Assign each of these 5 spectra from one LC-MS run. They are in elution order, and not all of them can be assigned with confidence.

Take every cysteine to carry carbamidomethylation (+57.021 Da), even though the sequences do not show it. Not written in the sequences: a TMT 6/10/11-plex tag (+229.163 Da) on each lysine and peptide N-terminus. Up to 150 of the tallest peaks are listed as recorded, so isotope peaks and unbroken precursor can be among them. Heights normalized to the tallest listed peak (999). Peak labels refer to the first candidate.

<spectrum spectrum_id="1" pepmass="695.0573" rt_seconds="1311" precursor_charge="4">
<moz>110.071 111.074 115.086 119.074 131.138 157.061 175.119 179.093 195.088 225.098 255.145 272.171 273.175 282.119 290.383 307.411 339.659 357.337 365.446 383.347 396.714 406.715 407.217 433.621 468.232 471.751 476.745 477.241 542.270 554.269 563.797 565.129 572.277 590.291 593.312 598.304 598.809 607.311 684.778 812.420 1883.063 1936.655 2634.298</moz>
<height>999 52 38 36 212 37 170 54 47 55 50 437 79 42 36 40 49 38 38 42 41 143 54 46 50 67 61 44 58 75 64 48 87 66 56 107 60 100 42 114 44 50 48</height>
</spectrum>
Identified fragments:
175.119,y1 +R
272.171,y2 +P
812.420,b5
406.715,b5 2+
563.797,b9 2+
607.311,b10 2+ +S
255.145,y2-NH3
572.277,y6-H3PO4
476.745,b7-H2O 2+
477.241,b7-NH3 2+
598.304,b10-H2O 2+
195.088,internal-HG
225.098,internal-SH
282.119,internal-GSH
110.071,imm(H)
131.138,tag reporter
111.074,imm(H) M+1
273.175,y2 M+1
407.217,b5 2+ M+1
598.809,b10-H2O 2+ M+1
Best candidate: RSHSDASVGSHSSTESEHGSSS(ph)PR [0.30]; or RSHSDAS(ph)VGSHSSTESEHGSSSPR [0.15]; or RSHSDASVGSHSSTES(ph)EHGSSSPR [0.10]; or RSHSDASVGSHS(ph)STESEHGSSSPR [0.10]
Neutral mass: 2776.200 Da

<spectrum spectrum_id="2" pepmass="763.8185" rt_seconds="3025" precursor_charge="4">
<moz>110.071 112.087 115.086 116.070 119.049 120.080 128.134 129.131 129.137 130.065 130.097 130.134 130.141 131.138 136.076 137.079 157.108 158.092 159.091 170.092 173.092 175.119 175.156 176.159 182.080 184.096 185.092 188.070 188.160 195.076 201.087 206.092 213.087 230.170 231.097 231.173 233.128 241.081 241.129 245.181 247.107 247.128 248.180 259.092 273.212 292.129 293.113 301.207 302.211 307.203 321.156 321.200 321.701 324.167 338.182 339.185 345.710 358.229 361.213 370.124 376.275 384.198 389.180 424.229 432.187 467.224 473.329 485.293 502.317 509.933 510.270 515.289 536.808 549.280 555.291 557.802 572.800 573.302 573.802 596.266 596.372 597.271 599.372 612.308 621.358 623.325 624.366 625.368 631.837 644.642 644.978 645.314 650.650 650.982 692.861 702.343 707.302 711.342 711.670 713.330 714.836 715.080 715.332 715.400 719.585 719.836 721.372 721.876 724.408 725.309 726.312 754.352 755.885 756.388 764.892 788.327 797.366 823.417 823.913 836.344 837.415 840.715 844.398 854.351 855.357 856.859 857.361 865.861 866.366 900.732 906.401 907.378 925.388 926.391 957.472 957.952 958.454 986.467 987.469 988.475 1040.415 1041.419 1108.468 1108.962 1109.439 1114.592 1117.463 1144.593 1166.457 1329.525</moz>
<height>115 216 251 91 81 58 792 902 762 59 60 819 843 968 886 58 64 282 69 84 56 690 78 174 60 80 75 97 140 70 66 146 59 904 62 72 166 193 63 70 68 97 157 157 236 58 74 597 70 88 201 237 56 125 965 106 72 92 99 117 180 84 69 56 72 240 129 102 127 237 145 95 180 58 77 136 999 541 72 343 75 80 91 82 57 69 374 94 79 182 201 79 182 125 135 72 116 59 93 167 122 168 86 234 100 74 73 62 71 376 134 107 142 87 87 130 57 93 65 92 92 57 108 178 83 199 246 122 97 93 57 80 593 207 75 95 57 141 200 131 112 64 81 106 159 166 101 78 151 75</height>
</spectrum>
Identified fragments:
175.119,y1 +R
338.182,y2 +Y
467.224,y3 +E
596.266,y4 +E
725.309,y5 +E
854.351,y6 +E
925.388,y7 +A
1040.415,y8 +D
301.207,b1 +A
485.293,b3 +PS
321.200,b4 2+ +R
515.289,b7 2+ +PYQ
1144.593,b8 +D
572.800,b8 2+
623.325,b9 2+ +T
157.108,y1-H2O
158.092,y1-NH3
321.156,y2-NH3
707.302,y5-H2O
836.344,y6-H2O
907.378,y7-H2O
1109.439,y9-H3PO4
1166.457,y10-H3PO4
1329.525,y11-H3PO4
624.366,b4-NH3
361.213,b5-NH3 2+
692.861,b10-NH3 2+
721.372,b11-NH3 2+
273.212,a1
173.092,internal-AE-CO
185.092,internal-PS
201.087,internal-AE
231.097,internal-EE-CO
241.081,internal-EE-H2O
259.092,internal-EE
292.129,internal-YQ
293.113,internal-EY
389.180,internal-PYQ
112.087,imm(R-NH3)
136.076,imm(Y)
230.170,whole tag
128.134,tag reporter
129.131,tag reporter
129.137,tag reporter
130.134,tag reporter
130.141,tag reporter
131.138,tag reporter
137.079,imm(Y) M+1
231.173,whole tag M+1
302.211,b1 M+1
321.701,b4 2+ M+1
339.185,y2 M+1
573.302,b8 2+ M+1
573.802,b8 2+ M+2
597.271,y4 M+1
625.368,b4-NH3 M+1
721.876,b11-NH3 2+ M+1
726.312,y5 M+1
855.357,y6 M+1
926.391,y7 M+1
1041.419,y8 M+1
Best candidate: APSRPYQDTRGS(ph)YGS(ph)DAEEEEYR [0.85]; or APSRPYQDT(ph)RGSYGS(ph)DAEEEEYR [0.05]; or APSRPYQDTRGSY(ph)GS(ph)DAEEEEYR [0.05]
Mods: phosphorylation on S12 and phosphorylation on S15
Chemical formula: C119[13C]4H185N34[15N]O52P2
Neutral mass: 3051.245 Da

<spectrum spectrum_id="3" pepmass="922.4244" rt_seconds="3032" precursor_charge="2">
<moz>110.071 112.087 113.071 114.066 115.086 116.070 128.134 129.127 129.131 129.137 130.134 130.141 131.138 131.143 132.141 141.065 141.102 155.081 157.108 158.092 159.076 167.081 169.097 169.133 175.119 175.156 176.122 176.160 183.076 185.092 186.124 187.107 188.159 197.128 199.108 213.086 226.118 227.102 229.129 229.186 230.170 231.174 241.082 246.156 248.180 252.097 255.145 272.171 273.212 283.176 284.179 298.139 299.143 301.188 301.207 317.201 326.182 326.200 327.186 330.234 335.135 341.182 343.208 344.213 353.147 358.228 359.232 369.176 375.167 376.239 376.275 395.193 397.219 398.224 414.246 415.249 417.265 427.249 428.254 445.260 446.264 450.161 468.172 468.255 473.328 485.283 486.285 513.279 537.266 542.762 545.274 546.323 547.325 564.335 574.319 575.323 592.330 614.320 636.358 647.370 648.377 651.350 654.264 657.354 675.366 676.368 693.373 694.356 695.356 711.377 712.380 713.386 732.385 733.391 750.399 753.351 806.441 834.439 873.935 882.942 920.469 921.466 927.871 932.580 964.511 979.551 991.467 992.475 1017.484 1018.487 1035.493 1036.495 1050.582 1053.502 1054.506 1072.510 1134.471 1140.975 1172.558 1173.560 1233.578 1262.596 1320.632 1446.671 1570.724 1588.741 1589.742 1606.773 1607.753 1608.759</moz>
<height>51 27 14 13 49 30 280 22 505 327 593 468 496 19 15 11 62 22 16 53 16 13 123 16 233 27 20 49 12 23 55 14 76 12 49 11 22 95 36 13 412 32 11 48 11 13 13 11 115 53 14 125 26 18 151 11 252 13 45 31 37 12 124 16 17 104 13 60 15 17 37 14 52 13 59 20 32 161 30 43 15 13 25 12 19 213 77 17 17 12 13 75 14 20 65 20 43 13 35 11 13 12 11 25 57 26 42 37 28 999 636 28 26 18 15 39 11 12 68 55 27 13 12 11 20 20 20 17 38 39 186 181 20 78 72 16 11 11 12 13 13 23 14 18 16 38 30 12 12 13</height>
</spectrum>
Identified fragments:
175.119,y1 +R
246.156,y2 +A
343.208,y3 +P
414.246,y4 +A
485.283,y5 +A
614.320,y6 +E
711.377,y7 +P
301.207,b1 +A
358.228,b2 +G
445.260,b3 +S
592.330,b4 +F
693.373,b5 +T
750.399,b6 +G
157.108,y1-H2O
158.092,y1-NH3
229.129,y2-NH3
326.182,y3-NH3
397.219,y4-NH3
468.255,y5-NH3
694.356,y7-NH3
1053.502,y11-H3PO4
427.249,b3-H2O
574.319,b4-H2O
675.366,b5-H2O
732.385,b6-H2O
920.469,b8-H3PO4
1035.493,b9-H3PO4
273.212,a1
330.234,a2
417.265,a3
564.335,a4
141.065,internal-TG-H2O
141.102,internal-AP-CO
159.076,internal-TG
169.097,internal-AP
185.092,internal-DP-CO
199.108,internal-PE-CO
213.086,internal-DP
227.102,internal-PE
298.139,internal-PEA
369.176,internal-PEAA
537.266,internal-PEAAPA
112.087,imm(R-NH3)
230.170,whole tag
128.134,tag reporter
129.127,tag reporter
129.131,tag reporter
129.137,tag reporter
130.134,tag reporter
130.141,tag reporter
131.138,tag reporter
131.143,tag reporter
132.141,tag reporter M+1
176.122,y1 M+1
231.174,whole tag M+1
299.143,internal-PEA M+1
327.186,y3-NH3 M+1
344.213,y3 M+1
359.232,b2 M+1
398.224,y4-NH3 M+1
415.249,y4 M+1
428.254,b3-H2O M+1
446.264,b3 M+1
486.285,y5 M+1
575.323,b4-H2O M+1
676.368,b5-H2O M+1
695.356,y7-NH3 M+1
712.380,y7 M+1
713.386,y7 M+2
733.391,b6-H2O M+1
921.466,b8-H3PO4 M+1
1036.495,b9-H3PO4 M+1
1054.506,y11-H3PO4 M+1
Best candidate: AGSFTGTS(ph)DPEAAPAR [0.55]; or AGSFTGT(ph)SDPEAAPAR [0.40]
Neutral mass: 1842.834 Da

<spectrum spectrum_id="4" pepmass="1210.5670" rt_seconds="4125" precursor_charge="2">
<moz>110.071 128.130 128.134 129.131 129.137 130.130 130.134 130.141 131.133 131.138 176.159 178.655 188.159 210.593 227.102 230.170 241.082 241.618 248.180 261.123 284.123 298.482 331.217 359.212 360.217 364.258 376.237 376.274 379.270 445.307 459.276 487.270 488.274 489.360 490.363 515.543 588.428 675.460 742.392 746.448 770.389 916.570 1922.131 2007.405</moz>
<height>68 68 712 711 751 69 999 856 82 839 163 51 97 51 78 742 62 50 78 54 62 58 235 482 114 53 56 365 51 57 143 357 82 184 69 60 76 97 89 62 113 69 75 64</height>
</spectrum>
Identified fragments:
376.274,y1 +K
489.360,y2 +L
588.428,y3 +V
675.460,y4 +S
359.212,b1 +E
487.270,b2 +Q
770.389,b5 +PGE
331.217,a1
459.276,a2
742.392,a5
284.123,internal-PGE
230.170,whole tag
128.130,tag reporter
128.134,tag reporter
129.131,tag reporter
129.137,tag reporter
130.130,tag reporter
130.134,tag reporter
130.141,tag reporter
131.133,tag reporter
131.138,tag reporter
360.217,b1 M+1
488.274,b2 M+1
490.363,y2 M+1
Best candidate: EQPGEEY(ph)SEEEESVLK [0.45]; or EQPGEEYS(ph)EEEESVLK [0.40]
Neutral mass: 2419.119 Da

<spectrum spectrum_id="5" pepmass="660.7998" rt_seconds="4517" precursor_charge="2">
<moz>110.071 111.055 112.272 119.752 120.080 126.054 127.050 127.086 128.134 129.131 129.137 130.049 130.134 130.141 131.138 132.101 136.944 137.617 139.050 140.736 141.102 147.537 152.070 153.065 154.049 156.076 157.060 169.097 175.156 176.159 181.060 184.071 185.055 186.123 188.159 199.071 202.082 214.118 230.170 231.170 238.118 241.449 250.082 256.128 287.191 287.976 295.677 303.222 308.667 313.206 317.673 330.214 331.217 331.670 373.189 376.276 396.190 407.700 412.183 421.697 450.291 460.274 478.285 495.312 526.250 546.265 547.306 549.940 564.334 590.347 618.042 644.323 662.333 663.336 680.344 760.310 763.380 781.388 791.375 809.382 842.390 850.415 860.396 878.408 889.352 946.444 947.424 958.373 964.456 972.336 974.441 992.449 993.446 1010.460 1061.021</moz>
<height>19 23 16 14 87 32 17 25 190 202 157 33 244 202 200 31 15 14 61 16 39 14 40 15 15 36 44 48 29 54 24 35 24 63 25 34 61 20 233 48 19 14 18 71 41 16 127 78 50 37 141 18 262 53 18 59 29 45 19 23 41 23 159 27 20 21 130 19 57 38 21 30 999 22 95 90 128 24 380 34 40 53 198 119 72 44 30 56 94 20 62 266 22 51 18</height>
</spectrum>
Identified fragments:
132.101,y1 +L
231.170,y2 +V
331.217,b1 +T
478.285,b2 +F
760.310,b4 +S(ph)D
889.352,b5 +E
460.274,b2-H2O
547.306,b3-H3PO4
791.375,b5-H3PO4
878.408,b6-H3PO4
958.373,b6-H2O
992.449,b7-H3PO4
303.222,a1
450.291,a2
120.080,imm(F)
230.170,whole tag
128.134,tag reporter
129.131,tag reporter
129.137,tag reporter
130.134,tag reporter
130.141,tag reporter
131.138,tag reporter
993.446,b7-H3PO4 M+1
Best candidate: TFS(ph)DESNVL [0.99]
Mods: phosphorylation on S3
Chemical formula: C51[13C]4H87N11[15N]O23P
Neutral mass: 1319.585 Da

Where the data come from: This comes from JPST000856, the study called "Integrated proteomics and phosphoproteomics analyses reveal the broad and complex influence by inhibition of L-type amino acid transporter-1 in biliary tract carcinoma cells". Material from Homo sapiens was analysed. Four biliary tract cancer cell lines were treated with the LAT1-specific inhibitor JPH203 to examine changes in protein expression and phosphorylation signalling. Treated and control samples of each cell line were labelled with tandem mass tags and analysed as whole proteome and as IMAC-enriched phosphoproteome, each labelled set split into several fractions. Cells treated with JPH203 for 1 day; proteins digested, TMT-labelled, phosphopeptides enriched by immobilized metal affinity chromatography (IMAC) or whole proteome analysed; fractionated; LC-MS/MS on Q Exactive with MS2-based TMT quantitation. Sample conditions: strain: KKU-100; material: biliary tract cancer cells; extract: IMAC phosphopeptide enrichment. The proteins were cleaved with trypsin. MS used: Q Exactive.